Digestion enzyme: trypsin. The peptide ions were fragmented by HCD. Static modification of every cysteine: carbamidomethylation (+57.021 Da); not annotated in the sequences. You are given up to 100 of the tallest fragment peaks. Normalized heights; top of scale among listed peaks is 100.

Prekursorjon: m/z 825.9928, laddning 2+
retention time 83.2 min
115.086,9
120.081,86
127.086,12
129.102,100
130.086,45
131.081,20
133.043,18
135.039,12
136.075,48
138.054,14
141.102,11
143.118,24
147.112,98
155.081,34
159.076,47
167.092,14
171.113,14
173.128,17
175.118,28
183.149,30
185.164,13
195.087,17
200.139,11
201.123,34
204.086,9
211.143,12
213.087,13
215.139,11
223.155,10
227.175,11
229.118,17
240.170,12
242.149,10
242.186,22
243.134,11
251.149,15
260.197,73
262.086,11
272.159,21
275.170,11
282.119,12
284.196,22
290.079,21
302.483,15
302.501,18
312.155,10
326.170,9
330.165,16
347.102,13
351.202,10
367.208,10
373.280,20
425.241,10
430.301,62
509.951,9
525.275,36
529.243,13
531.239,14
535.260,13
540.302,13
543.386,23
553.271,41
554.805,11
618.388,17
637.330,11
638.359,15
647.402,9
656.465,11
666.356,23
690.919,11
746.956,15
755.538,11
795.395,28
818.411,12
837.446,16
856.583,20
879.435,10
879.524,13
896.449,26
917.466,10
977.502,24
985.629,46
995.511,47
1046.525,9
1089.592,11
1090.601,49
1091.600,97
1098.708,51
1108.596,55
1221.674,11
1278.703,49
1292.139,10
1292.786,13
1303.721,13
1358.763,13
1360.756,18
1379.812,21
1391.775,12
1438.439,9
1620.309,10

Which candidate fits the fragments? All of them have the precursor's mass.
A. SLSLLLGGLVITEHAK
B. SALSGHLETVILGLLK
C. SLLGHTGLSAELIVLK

Which one? B, SALSGHLETVILGLLK.

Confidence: 99%
Peak assignments: 129.102 y1-H2O, 147.112 y1, 260.197 y2, 430.301 y4, 1108.596 b11, 1098.708 y10, 1278.703 b13, 159.076 b2, 995.511 b10, 985.629 y9, 130.086 y1-NH3, 553.271 b6, 525.275 a6, 201.123 int LS, 795.395 b8, 896.449 b9, 977.502 b10-H2O, 143.118 int LG-CO, 666.356 b7, 543.386 y5, 284.196 int ILG, 242.186 y2-H2O, 272.159 b3, 1379.812 y13, 373.280 y3, 856.583 y8, 131.081 a2, 195.087 int GH, 173.128 int LS-CO, 618.388 y11^2, 330.165 int ETV, 746.956 y14^2, 251.149 int HL, 638.359 a7, 167.092 int GH-CO, 171.113 int LG, 535.260 b6-H2O, 1292.786 y12, 282.119 int SGH, 1391.775 b14, 1221.674 b12, 215.139 int LE-CO, 227.175 int IL, 554.805 b11^2, 243.134 int LE, 656.465 y6, 755.538 y7, 223.155 int HL-CO, 312.155 int ETV-H2O